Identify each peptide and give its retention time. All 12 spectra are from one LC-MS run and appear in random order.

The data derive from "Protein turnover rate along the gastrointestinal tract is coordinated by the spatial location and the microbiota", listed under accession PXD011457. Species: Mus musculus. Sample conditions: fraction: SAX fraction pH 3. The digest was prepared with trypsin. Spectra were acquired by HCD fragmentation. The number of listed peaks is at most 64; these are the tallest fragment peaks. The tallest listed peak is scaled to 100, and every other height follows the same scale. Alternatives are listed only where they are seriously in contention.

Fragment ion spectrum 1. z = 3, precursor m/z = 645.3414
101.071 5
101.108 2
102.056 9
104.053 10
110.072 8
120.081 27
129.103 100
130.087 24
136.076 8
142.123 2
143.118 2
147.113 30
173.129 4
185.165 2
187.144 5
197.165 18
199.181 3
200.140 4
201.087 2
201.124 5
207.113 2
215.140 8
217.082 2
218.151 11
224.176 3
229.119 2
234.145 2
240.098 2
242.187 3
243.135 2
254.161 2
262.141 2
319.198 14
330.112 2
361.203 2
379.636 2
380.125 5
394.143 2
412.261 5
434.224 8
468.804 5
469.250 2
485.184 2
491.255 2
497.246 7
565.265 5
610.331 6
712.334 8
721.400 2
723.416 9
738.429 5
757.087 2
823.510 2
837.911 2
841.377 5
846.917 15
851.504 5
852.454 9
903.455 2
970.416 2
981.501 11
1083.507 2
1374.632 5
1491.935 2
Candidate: KIPRNELLEEFMDTAK
Match confidence: secure
Competing matches: none close
Marked peaks: a1 = 101.108; imm(E) = 102.056; imm(M) = 104.053; imm(F) = 120.081; y1-H2O = 129.103; y1-NH3 = 130.087; y1 = 147.113; y2-H2O = 200.140; y2-NH3 = 201.124; internal-EL-CO = 215.140; internal-DT = 217.082; y2 = 218.151; b2-H2O = 224.176; b2 = 242.187; internal-EL = 243.135; internal-PR = 254.161; y3 = 319.198; b6-NH3 2+ = 361.203; internal-FMD = 394.143; y4 = 434.224; internal-PRNE = 497.246; y5 = 565.265; internal-PRNEL = 610.331; y6 = 712.334; b6-NH3 = 721.400; internal-PRNELL = 723.416; b6 = 738.429; a7 = 823.510; y14-H2O 2+ = 837.911; y7 = 841.377; y14 2+ = 846.917; b7 = 851.504; y15 2+ = 903.455; y8 = 970.416; y9 = 1083.507
Recorded at 84.8 min

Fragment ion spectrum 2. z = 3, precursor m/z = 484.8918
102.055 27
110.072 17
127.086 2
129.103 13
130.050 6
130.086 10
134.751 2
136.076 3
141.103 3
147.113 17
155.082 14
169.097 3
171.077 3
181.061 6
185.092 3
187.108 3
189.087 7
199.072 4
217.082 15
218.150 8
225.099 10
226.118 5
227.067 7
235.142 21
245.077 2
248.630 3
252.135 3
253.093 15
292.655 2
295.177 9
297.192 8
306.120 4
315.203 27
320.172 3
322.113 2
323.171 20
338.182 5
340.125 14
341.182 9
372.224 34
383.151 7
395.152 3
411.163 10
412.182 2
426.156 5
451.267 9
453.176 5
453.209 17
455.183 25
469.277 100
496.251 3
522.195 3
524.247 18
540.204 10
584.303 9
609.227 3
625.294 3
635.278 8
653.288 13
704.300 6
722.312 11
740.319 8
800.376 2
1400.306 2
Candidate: LSHDAESEDPGPAK
Match confidence: secure
Competing matches: none close
Marked peaks: imm(E) = 102.055; imm(H) = 110.072; internal-PG-CO = 127.086; y1-H2O = 129.103; y1-NH3 = 130.086; internal-PA-CO = 141.103; y1 = 147.113; internal-PG = 155.082; internal-PA = 169.097; internal-ES-CO = 189.087; internal-ES-H2O = 199.072; internal-ES = 217.082; y2 = 218.150; internal-SH = 225.099; internal-GPA = 226.118; internal-ED-H2O = 227.067; y5 2+ = 235.142; internal-ED = 245.077; internal-PGP = 252.135; internal-HD = 253.093; y6 2+ = 292.655; y3-H2O = 297.192; y3 = 315.203; b3-H2O = 320.172; internal-SHD-H2O = 322.113; internal-PGPA = 323.171; b3 = 338.182; internal-SHD = 340.125; y4 = 372.224; internal-SHDA = 411.163; internal-HDAE = 453.176; b4 = 453.209; y5 = 469.277; a5 = 496.251; b5 = 524.247; y6 = 584.303; a6 = 625.294; b6-H2O = 635.278; b6 = 653.288; b7-H2O = 722.312; b7 = 740.319; y8 = 800.376
Recorded at 7.8 min

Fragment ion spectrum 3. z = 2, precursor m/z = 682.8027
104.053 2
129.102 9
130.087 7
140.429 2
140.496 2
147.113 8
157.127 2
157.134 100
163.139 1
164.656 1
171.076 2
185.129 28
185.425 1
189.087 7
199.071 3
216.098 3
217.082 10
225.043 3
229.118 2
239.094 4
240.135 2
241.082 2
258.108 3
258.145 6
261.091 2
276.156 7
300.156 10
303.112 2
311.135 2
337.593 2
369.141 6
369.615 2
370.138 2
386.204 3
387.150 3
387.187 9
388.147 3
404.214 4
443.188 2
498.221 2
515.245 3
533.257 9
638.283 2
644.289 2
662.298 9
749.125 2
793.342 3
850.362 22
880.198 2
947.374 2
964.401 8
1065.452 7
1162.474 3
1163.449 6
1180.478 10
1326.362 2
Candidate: AIDTNGMEEQEK
Match confidence: secure
Competing matches: none close
Marked peaks: imm(M) = 104.053; y1-H2O = 129.102; y1-NH3 = 130.087; y1 = 147.113; a2 = 157.134; b2 = 185.129; internal-DT-CO = 189.087; internal-DT-H2O = 199.071; internal-TN = 216.098; internal-DT = 217.082; internal-ID = 229.118; internal-EQ = 258.108; y2-H2O = 258.145; internal-ME = 261.091; y2 = 276.156; b3 = 300.156; internal-NGM = 303.112; internal-EEQ-H2O = 369.141; y3-H2O = 386.204; internal-EEQ = 387.150; y3-NH3 = 387.187; internal-DTNG = 388.147; y3 = 404.214; b5-NH3 = 498.221; b5 = 515.245; y4 = 533.257; y11-H2O 2+ = 638.283; y5-H2O = 644.289; y5 = 662.298; y6 = 793.342; y7 = 850.362; y8-NH3 = 947.374; y8 = 964.401; y9 = 1065.452; y10-H2O = 1162.474; y10-NH3 = 1163.449; y10 = 1180.478
Recorded at 14.7 min

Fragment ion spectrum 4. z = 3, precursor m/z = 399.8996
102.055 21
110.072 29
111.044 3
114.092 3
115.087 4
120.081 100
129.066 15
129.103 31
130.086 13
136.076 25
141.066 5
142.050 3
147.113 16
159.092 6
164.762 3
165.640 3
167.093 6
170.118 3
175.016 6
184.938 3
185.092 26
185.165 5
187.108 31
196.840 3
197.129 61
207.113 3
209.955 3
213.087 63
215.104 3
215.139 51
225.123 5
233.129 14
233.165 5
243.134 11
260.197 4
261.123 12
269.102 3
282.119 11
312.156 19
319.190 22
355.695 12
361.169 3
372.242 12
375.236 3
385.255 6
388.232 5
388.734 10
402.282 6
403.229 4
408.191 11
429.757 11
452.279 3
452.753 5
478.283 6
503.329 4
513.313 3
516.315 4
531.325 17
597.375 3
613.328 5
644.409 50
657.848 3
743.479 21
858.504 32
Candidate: ELPDVLERVK
Match confidence: secure
Competing matches: none close
Marked peaks: a1 = 102.055; y1-H2O = 129.103; y1-NH3 = 130.086; y1 = 147.113; a2 = 215.139; b2-H2O = 225.123; b2 = 243.134; internal-PDV = 312.156; y8 3+ = 319.190; y6 2+ = 372.242; y3-NH3 = 385.255; y3 = 402.282; y7 2+ = 429.757; y8 2+ = 478.283; y4-H2O = 513.313; y4 = 531.325; y5 = 644.409; y6 = 743.479; y7 = 858.504
Recorded at 48.0 min

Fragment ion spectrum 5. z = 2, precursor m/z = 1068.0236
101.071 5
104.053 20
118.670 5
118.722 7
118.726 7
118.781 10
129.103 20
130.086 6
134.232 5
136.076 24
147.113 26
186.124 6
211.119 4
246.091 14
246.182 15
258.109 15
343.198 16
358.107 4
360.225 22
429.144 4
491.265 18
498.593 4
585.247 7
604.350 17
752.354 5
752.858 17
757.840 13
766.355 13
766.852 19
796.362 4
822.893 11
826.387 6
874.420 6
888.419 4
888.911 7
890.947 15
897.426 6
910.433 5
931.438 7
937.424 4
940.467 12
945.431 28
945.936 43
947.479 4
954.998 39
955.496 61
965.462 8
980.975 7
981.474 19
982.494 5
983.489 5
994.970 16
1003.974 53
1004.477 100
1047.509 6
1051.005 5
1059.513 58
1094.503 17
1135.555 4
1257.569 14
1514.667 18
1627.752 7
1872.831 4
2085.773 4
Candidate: [Gln->pyro-Glu]-QDMARQLREYQELMNVK
Match confidence: secure
Competing matches: none close
Marked peaks: imm(Q) = 101.071; imm(M) = 104.053; y1-H2O = 129.103; y1-NH3 = 130.086; imm(Y) = 136.076; y1 = 147.113; internal-MN = 246.091; y2 = 246.182; internal-QE = 258.109; y3-NH3 = 343.198; b3 = 358.107; y3 = 360.225; b4 = 429.144; y4 = 491.265; b5 = 585.247; y5 = 604.350; b12-NH3 2+ = 757.840; b12 2+ = 766.355; b12 2+ M+1 = 766.852; b13 2+ = 822.893; b7 = 826.387; b14 2+ = 888.419; b15 2+ = 945.431; b15 2+ M+1 = 945.936; y15 2+ = 954.998; y15 2+ M+1 = 955.496; b8-NH3 = 965.462; b8 = 982.494; b8 M+1 = 983.489; b16 2+ = 994.970; precursor-NH3 2+ = 1059.513; b9-NH3 = 1094.503; y9-H2O = 1135.555; b10-NH3 = 1257.569; b12-NH3 = 1514.667; b13-NH3 = 1627.752; b15-NH3 = 1872.831
Recorded at 93.9 min

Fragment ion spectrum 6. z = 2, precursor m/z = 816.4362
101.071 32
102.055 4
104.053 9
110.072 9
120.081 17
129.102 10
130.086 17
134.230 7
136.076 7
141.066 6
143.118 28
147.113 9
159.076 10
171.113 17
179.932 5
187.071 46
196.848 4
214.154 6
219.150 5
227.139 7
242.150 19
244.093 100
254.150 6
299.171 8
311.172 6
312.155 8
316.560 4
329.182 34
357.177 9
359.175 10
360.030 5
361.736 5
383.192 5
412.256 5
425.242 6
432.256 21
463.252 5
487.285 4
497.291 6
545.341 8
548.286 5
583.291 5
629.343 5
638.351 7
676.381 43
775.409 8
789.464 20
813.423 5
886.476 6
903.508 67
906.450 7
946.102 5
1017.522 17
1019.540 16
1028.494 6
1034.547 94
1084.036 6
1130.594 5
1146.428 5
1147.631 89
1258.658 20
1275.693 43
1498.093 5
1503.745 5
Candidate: GEGLQLMNLMLREK
Match confidence: secure
Competing matches: none close
Marked peaks: imm(Q) = 101.071; imm(E) = 102.055; imm(M) = 104.053; y1-H2O = 129.102; y1-NH3 = 130.086; internal-GL-CO = 143.118; y1 = 147.113; a2 = 159.076; internal-GL = 171.113; b2 = 187.071; internal-LQ-CO = 214.154; internal-LQ = 242.150; b3 = 244.093; internal-GLQ = 299.171; a4 = 329.182; b4 = 357.177; internal-LMN = 359.175; internal-GLQL = 412.256; y3 = 432.256; y4 = 545.341; y10-H2O 2+ = 629.343; y10 2+ = 638.351; y5 = 676.381; y6 = 789.464; y7-NH3 = 886.476; y7 = 903.508; y8-NH3 = 1017.522; y8 = 1034.547; y9 = 1147.631; y10-NH3 = 1258.658; y10 = 1275.693
Recorded at 90.2 min

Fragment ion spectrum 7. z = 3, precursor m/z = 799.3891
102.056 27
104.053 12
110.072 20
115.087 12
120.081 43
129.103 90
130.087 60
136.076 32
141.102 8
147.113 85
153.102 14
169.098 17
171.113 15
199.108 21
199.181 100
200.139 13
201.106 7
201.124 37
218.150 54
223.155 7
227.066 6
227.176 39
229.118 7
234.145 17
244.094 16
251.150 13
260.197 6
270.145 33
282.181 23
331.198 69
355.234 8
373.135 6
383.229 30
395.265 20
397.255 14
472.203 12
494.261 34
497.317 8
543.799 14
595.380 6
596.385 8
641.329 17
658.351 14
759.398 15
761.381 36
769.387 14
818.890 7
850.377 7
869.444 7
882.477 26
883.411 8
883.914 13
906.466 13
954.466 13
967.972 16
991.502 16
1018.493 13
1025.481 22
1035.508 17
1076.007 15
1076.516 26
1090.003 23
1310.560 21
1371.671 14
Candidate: DLRSSVTFEC[Carbamidomethyl]DLGREVANEAK
Match confidence: secure
Competing matches: none close
Marked peaks: imm(E) = 102.056; imm(F) = 120.081; y1-H2O = 129.103; y1-NH3 = 130.087; y1 = 147.113; y2-H2O = 200.139; a2 = 201.124; y2 = 218.150; b2 = 229.118; y10 2+ = 543.799; b6-NH3 = 641.329; b6 = 658.351; b7 = 759.398; b14 2+ = 818.890; b15 2+ = 883.411; b15 2+ M+1 = 883.914; b8 = 906.466; b9-NH3 = 1018.493; b18 2+ = 1025.481; b9 = 1035.508; y19-NH3 2+ = 1076.007; y19-NH3 2+ M+1 = 1076.516; b19 2+ = 1090.003; b11 = 1310.560
Recorded at 75.7 min

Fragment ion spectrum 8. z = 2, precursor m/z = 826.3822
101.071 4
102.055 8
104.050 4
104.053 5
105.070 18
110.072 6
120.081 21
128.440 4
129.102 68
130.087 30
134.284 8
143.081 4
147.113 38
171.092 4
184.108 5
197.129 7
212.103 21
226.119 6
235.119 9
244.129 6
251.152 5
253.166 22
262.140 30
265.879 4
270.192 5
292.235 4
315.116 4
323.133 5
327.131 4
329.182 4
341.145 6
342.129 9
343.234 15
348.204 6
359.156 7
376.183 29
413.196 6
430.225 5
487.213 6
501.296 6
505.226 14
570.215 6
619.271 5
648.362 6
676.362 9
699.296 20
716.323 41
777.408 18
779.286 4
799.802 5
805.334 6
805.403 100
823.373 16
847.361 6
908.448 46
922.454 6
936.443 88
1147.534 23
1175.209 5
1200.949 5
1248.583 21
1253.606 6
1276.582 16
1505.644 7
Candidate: LRC[Carbamidomethyl]VFEMPNENDK
Match confidence: secure
Competing matches: none close
Marked peaks: imm(E) = 102.055; imm(M) = 104.053; imm(F) = 120.081; y1-H2O = 129.102; y1-NH3 = 130.087; y1 = 147.113; internal-PN-CO = 184.108; internal-PN = 212.103; y2-H2O = 244.129; b2-NH3 = 253.166; y2 = 262.140; b2 = 270.192; internal-PNE-H2O = 323.133; internal-PNE = 341.145; y3-NH3 = 359.156; y3 = 376.183; b3-NH3 = 413.196; b3 = 430.225; y4-H2O = 487.213; y4 = 505.226; internal-PNEND = 570.215; y5 = 619.271; a5 = 648.362; b5 = 676.362; y6-NH3 = 699.296; y6 = 716.323; a6 = 777.408; b6 = 805.403; y7 = 847.361; a7 = 908.448; b7 = 936.443; b9 = 1147.534; a10 = 1248.583; b10 = 1276.582; b12 = 1505.644
Recorded at 43.9 min

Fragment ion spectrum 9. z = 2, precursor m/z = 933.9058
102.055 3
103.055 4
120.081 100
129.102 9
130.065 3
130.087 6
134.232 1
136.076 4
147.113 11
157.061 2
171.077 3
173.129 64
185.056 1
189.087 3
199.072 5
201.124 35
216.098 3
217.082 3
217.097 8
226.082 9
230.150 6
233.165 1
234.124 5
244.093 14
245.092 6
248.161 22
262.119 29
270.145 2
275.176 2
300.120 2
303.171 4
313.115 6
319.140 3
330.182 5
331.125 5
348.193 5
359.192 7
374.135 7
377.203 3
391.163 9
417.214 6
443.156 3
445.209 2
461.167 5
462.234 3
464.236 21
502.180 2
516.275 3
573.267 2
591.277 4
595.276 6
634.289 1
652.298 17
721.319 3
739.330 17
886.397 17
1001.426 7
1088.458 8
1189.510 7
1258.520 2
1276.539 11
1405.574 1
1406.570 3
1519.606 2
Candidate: SLFNESTSDFSGMSETK
Match confidence: secure
Competing matches: none close
Marked peaks: imm(E) = 102.055; imm(F) = 120.081; y1-H2O = 129.102; y1-NH3 = 130.087; y1 = 147.113; internal-ST-H2O = 171.077; a2 = 173.129; internal-ST = 189.087; internal-ES-H2O = 199.072; b2 = 201.124; internal-NE-CO = 216.098; internal-ES = 217.082; internal-NE-H2O = 226.082; y2-H2O = 230.150; internal-FN-CO = 234.124; internal-NE = 244.093; y2 = 248.161; internal-FN = 262.119; internal-NES-H2O = 313.115; b3-H2O = 330.182; internal-NES = 331.125; b3 = 348.193; y3-H2O = 359.192; y3 = 377.203; internal-FNE = 391.163; b4-NH3 = 445.209; b4 = 462.234; y4 = 464.236; b5-H2O = 573.267; b5 = 591.277; y5 = 595.276; y6-H2O = 634.289; y6 = 652.298; y7-H2O = 721.319; y7 = 739.330; y8 = 886.397; y9 = 1001.426; y10 = 1088.458; y11 = 1189.510; y12-H2O = 1258.520; y12 = 1276.539; y13 = 1405.574
Recorded at 65.9 min

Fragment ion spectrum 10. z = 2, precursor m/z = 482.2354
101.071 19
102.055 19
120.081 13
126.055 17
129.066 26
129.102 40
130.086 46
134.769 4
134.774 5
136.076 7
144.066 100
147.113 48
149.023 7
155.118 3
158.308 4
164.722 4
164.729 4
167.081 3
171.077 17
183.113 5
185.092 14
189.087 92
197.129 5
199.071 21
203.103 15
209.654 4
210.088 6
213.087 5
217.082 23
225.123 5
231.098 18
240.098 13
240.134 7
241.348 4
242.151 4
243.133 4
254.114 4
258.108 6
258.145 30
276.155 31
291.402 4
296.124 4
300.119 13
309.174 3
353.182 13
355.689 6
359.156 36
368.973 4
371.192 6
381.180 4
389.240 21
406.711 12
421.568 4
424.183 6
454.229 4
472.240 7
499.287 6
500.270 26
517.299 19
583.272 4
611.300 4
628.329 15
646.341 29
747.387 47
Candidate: DTTEQLEK
Match confidence: secure
Competing matches: none close
Marked peaks: imm(Q) = 101.071; imm(E) = 102.055; y1-H2O = 129.102; y1-NH3 = 130.086; y1 = 147.113; internal-TT-H2O = 185.092; a2 = 189.087; b2-H2O = 199.071; internal-TT = 203.103; internal-TE-H2O = 213.087; b2 = 217.082; internal-LE-H2O = 225.123; internal-TE = 231.098; internal-EQ-H2O = 240.098; internal-QL = 242.151; internal-LE = 243.133; internal-EQ = 258.108; y2-H2O = 258.145; y2 = 276.155; b3-H2O = 300.119; internal-EQL-H2O = 353.182; internal-TEQ = 359.156; internal-EQL = 371.192; y3 = 389.240; internal-TEQL = 472.240; y4-H2O = 499.287; y4-NH3 = 500.270; y4 = 517.299; y5-H2O = 628.329; y5 = 646.341; y6 = 747.387
Recorded at 7.8 min

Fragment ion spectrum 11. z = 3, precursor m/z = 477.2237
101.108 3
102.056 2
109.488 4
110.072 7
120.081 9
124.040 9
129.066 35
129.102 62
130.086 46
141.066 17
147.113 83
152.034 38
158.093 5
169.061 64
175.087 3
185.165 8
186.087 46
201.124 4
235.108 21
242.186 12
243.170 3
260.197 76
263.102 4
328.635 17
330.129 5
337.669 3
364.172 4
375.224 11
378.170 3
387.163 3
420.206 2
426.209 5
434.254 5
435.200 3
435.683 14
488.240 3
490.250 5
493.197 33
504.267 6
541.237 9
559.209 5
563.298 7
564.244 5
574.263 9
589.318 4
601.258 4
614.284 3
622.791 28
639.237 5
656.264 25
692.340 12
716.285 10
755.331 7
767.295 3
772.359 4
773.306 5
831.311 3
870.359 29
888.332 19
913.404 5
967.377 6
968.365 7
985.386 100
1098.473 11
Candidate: GQPGDRDDVDDLK
Match confidence: secure
Competing matches: none close
Marked peaks: imm(K) = 101.108; y1-H2O = 129.102; y1-NH3 = 130.086; y1 = 147.113; a2 = 158.093; b2-NH3 = 169.061; b2 = 186.087; y2-H2O = 242.186; y2-NH3 = 243.170; y2 = 260.197; internal-DDV = 330.129; y3 = 375.224; internal-DRD = 387.163; internal-PGDR = 426.209; y8 2+ = 488.240; y4 = 490.250; internal-PGDRD = 541.237; y10 2+ = 574.263; y5 = 589.318; y11-NH3 2+ = 614.284; y11 2+ = 622.791; internal-PGDRDD = 656.264
Recorded at 13.6 min

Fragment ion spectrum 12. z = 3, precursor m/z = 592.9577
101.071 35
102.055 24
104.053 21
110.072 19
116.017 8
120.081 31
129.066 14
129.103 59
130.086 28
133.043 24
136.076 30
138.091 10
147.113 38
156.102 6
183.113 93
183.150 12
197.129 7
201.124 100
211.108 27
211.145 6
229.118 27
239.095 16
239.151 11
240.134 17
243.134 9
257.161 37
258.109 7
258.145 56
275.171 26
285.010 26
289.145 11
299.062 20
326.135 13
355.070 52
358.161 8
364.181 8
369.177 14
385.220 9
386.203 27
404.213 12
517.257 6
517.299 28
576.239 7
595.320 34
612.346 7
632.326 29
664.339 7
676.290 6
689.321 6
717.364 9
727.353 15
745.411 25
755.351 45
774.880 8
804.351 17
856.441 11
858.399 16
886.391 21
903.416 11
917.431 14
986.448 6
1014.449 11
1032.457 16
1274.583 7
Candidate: EVDLRC[Carbamidomethyl]MQLDLEQK
Match confidence: secure
Competing matches: none close
Marked peaks: imm(Q) = 101.071; a1 = 102.055; imm(M) = 104.053; y1-H2O = 129.103; y1-NH3 = 130.086; imm(C(cam)) = 133.043; y2 2+ = 138.091; y1 = 147.113; a2 = 201.124; b2-H2O = 211.108; b2 = 229.118; internal-LE = 243.134; y2-H2O = 257.161; internal-EQ = 258.109; y2-NH3 = 258.145; y2 = 275.171; b3-H2O = 326.135; internal-DLE = 358.161; internal-DLR = 385.220; y3-H2O = 386.203; y3 = 404.213; y4 = 517.299; internal-RC[Carbamidomethyl]MQ = 576.239; b5-H2O = 595.320; y5 = 632.326; y11 2+ = 717.364; y6 = 745.411; b6-H2O = 755.351; y12 2+ = 774.880; y7-NH3 = 856.441; b7-H2O = 886.391; b8-H2O = 1014.449; b8 = 1032.457
Recorded at 65.7 min